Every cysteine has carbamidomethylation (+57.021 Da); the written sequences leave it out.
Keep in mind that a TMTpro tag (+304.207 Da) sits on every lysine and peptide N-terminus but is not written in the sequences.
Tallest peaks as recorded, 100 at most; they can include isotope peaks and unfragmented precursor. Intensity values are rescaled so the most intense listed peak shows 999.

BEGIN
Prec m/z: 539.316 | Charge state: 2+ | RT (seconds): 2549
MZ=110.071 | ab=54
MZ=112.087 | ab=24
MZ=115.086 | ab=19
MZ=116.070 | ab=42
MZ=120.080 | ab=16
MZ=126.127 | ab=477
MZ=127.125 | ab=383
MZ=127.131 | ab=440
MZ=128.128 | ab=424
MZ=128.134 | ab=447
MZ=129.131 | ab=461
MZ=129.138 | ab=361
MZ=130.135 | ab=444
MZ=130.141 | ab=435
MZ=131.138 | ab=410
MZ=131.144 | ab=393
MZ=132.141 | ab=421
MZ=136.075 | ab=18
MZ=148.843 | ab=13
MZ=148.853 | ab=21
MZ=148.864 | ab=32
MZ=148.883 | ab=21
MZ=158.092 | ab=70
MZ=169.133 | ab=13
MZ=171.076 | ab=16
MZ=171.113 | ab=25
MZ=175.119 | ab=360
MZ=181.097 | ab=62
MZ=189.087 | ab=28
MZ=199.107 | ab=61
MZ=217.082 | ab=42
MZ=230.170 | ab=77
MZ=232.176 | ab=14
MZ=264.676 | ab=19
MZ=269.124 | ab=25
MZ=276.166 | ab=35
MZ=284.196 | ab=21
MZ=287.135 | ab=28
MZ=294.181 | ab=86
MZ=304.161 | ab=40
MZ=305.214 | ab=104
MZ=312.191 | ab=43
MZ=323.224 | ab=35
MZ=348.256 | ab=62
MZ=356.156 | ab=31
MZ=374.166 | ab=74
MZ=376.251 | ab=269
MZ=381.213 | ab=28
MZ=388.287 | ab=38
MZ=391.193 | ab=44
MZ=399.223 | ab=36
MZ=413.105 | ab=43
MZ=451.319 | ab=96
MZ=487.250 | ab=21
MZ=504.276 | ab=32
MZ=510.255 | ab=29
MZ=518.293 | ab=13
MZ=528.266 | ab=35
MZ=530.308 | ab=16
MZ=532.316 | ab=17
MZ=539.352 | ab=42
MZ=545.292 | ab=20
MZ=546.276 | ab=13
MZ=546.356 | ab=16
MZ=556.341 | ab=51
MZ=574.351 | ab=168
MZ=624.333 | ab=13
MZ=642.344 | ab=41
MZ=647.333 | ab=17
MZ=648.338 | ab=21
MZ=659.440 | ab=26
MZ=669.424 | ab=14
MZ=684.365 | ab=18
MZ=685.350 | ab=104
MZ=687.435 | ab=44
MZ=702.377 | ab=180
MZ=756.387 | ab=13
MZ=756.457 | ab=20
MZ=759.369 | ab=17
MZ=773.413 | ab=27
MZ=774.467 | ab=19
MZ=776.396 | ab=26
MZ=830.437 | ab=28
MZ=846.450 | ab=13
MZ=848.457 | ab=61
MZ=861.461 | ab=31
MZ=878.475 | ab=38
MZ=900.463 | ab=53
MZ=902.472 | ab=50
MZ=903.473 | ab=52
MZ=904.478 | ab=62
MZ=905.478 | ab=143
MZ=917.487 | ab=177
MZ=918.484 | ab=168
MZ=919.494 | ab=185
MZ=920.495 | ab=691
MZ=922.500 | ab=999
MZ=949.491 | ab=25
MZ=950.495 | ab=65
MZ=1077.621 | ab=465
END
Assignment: APTISER [0.99]
Mods: only the fixed ones | Backbone bonds with an ion: 5 of 6 | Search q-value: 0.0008 | Precursor neutral mass: 1076.617 Da
Peak annotations: 112.087 immonium R-NH3, 126.127 reporter ion, 127.125 reporter ion, 127.131 reporter ion, 128.128 reporter ion, 128.134 reporter ion, 129.131 reporter ion, 129.138 reporter ion, 130.135 reporter ion, 130.141 reporter ion, 131.138 reporter ion, 131.144 reporter ion, 132.141 reporter ion, 158.092 y1-NH3+, 175.119 y1+, 287.135 y2-NH3+, 294.181 int(PTI-H2O), 304.161 y2+, 305.214 tag ion, 312.191 int(PTI), 348.256 a1+, 374.166 y3-NH3+, 376.251 b1+, 391.193 y3+, 399.223 int(PTIS), 487.250 y4-NH3+, 504.276 y4+, 528.266 int(PTISE), 530.308 parent-H2O++, 546.356 a3+, 556.341 b3-H2O+, 574.351 b3+, 659.440 a4+, 669.424 b4-H2O+, 684.365 y6-H2O+, 685.350 y6-NH3+, 687.435 b4+, 702.377 y6+, 756.457 b5-H2O+, 774.467 b5+, 1077.621 parent+

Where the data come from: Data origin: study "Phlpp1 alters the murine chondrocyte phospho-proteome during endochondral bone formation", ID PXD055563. Organism of origin: Mus musculus. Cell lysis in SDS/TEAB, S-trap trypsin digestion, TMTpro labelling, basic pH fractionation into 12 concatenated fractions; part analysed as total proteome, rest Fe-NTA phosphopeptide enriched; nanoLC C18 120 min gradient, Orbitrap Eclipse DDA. Experimental condition: material: chondrocytes; extract: total protein (unenriched); fraction: 09. Protease for the digest: trypsin.